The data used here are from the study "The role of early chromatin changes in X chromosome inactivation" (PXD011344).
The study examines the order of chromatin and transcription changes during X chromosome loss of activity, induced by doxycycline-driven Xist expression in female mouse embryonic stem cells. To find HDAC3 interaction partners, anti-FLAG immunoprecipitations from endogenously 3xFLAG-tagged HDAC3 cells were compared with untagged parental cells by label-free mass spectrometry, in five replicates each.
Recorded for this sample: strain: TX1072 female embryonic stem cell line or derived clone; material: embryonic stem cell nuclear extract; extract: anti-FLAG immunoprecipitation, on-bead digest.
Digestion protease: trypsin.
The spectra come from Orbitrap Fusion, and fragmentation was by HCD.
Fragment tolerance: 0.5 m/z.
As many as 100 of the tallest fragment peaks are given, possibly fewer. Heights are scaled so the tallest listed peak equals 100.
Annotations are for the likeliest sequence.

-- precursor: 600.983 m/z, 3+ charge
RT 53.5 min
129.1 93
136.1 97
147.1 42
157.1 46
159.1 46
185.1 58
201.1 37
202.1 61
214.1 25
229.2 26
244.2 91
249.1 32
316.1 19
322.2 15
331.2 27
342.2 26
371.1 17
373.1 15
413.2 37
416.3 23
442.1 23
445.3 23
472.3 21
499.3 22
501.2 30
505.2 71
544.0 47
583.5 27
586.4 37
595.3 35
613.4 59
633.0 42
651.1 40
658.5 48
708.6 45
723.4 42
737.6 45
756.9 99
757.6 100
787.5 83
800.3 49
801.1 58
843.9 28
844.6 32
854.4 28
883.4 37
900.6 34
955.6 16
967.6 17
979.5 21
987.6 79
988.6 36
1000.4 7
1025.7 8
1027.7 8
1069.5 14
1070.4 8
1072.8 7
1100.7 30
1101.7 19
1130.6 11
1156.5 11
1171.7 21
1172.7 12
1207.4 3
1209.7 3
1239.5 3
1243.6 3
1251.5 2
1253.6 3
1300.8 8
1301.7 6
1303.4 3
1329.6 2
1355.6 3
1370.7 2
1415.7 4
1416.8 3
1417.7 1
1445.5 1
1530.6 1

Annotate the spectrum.
147.1 y1, 416.3 y3, 658.5 y5, 787.5 y6, 900.6 y7, 987.6 y8, 1100.7 y9, 1171.7 y10, 586.4 y10^2+, 1300.8 y11, 651.1 y11^2+, 1415.7 y12, 708.6 y12^2+, 756.9 y13^2+, 505.2 y13^3+, 800.3 y14^2+, 843.9 y15^2+, 202.1 b2, 501.2 b5, 129.1 y1-H2O, 185.1 b2-NH3, 595.3 precursor-H2O^3+, 988.6 y8 M+1, 1101.7 y9 M+1, 1172.7 y10 M+1, 1301.7 y11 M+1, 1416.8 y12 M+1

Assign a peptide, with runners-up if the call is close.
1. NSSPDEALSLEEIRIK (0.99)

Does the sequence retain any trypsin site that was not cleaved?
Missed cleavages: 1; C-terminal to R14.